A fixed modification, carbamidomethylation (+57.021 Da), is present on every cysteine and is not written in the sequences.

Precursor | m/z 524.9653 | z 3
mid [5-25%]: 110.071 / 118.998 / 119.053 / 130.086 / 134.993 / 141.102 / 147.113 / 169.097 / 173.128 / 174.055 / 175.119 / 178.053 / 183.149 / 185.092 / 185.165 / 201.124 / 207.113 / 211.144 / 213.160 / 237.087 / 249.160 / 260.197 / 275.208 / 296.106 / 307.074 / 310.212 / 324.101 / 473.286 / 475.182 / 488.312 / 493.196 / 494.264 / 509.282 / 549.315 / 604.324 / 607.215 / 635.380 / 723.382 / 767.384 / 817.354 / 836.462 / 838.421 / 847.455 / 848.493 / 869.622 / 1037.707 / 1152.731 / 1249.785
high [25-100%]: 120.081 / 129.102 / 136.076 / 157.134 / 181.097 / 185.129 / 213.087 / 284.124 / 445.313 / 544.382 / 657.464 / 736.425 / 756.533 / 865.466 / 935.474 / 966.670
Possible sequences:
1. YCPDAPIVLVGLKK, probability 0.99
Mods: only the fixed ones
Error: -0.3 ppm
Bonds covered: 11 of 13
Protein match: GTP-binding protein RHO2 (RHO2, P06781)
Protein positions: 108-121
Stretches of unproven order: Y1-C2, G11-L12
Explained peaks: 129.102 [y1-18], 130.086 [y1-17], 136.076 [imm Y], 147.113 [y1], 275.208 [y2], 284.124 [int. PDA], 296.106 [a2], 310.212 [int. PIV], 324.101 [b2], 445.313 [y4], 544.382 [y5], 607.215 [b5], 657.464 [y6], 756.533 [y7], 817.354 [b7], 869.622 [y8], 966.670 [y9], 1037.707 [y10], 1152.731 [y11], 1249.785 [y12]

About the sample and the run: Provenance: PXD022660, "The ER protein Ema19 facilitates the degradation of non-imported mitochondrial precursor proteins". The study's record names Chlamydomonas reinhardtii and Saccharomyces cerevisiae. Sample details: material: cell lysate; medium: full medium with 2% glucose; extract: GFP-Trap co-immunoprecipitation, on-bead tryptic digest. Protease for the digest: trypsin. Acquisition was done on Q Exactive HF. Note that fragments of known charge are reported as if singly charged.